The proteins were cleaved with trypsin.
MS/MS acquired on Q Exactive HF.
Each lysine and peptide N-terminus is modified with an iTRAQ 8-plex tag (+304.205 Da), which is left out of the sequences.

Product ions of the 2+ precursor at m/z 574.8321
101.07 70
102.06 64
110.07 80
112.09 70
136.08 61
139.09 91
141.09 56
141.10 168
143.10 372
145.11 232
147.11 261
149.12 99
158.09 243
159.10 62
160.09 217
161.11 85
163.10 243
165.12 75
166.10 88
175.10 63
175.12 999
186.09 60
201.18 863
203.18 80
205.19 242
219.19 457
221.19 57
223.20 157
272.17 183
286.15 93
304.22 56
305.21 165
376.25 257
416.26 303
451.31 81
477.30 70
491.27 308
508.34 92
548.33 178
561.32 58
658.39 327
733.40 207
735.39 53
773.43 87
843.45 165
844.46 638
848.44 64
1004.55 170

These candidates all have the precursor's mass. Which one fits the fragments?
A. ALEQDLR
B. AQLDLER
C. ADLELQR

Candidate C, ADLELQR. Totals of matched b and y ions: 3 for A, 3 for B and 7 for C.

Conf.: 85%
Interpreted peaks:
175.12  y1+
658.39  y5+
491.27  b2+
416.26  y3+
376.25  b1+
158.09  y1-NH3+
733.40  b4+
305.21  cleaved tag
286.15  y2-NH3+
773.43  y6+
101.07  imm(Q)
112.09  imm(R-NH3)
102.06  imm(E)